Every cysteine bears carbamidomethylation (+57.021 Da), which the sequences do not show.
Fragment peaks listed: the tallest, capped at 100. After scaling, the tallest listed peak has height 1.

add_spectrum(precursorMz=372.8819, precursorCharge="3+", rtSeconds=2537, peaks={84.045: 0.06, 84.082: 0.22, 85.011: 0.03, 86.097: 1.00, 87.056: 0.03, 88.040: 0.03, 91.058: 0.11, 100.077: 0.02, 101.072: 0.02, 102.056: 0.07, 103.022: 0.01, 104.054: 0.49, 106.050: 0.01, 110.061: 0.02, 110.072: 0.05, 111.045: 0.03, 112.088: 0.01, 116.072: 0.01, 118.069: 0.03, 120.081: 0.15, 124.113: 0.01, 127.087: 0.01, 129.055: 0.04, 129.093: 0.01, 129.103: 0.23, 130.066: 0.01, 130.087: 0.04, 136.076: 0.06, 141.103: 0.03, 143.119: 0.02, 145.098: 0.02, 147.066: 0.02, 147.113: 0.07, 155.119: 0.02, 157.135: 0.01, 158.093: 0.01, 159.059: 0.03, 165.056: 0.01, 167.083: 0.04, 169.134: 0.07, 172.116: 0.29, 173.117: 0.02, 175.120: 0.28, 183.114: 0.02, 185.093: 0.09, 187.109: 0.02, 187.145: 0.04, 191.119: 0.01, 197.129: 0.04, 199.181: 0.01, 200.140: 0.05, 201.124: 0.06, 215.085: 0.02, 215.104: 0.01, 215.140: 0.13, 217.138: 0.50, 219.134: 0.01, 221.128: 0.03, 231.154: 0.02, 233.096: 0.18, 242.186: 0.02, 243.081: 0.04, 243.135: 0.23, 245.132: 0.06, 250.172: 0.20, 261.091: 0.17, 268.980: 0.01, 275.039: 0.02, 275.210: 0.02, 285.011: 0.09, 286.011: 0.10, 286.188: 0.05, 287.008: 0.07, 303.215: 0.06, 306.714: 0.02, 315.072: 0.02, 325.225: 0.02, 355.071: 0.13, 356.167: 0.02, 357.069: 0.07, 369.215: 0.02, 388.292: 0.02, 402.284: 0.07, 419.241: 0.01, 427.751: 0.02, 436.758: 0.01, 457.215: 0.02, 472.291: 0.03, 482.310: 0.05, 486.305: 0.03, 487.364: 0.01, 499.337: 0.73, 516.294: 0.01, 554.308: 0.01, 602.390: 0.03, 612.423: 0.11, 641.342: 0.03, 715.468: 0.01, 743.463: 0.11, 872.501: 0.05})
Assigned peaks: 175.120: y1 +R, 303.215: y2 +K, 402.284: y3 +V, 499.337: y4 +P, 250.172: y4^2, 612.423: y5 +I, 306.714: y5^2, 743.463: y6 +M, 872.501: y7 +E, 436.758: y7^2, 245.132: b2 +MI, 158.093: y1-NH3, 286.188: y2-NH3, 482.310: y4-NH3, 427.751: y7-H2O^2, 356.167: b3-H2O, 217.138: a2, 169.134: internal-PV-CO, 197.129: internal-PV, 215.140: internal-IE-CO, 233.096: internal-EM-CO, 243.081: internal-EM-H2O, 243.135: internal-IE, 261.091: internal-EM, 325.225: internal-PVK, 84.045: E-H2O immonium, 84.082: K-NH3 immonium, 86.097: L/I immonium, 102.056: E immonium, 104.054: M immonium, 112.088: R-NH3 immonium
Interpretation: MIEMIPVKR (confidence 99%)
Mods: none
Elemental formula: C49H89N13O12S2
Mass error: +3.9 ppm
Matched intensity: 65%
Cleavages seen: 7 of 8
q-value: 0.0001
Species: Kuenenia stuttgartiensis

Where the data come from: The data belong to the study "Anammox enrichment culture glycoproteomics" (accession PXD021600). Organisms in this study: Candidatus Kuenenia stuttgartensis and Candidatus Brocadia sapporoensis. Conditions of this sample: material: enrichment culture biomass. Protein digestion was performed with trypsin. Which instrument and fragmentation? Q Exactive and HCD.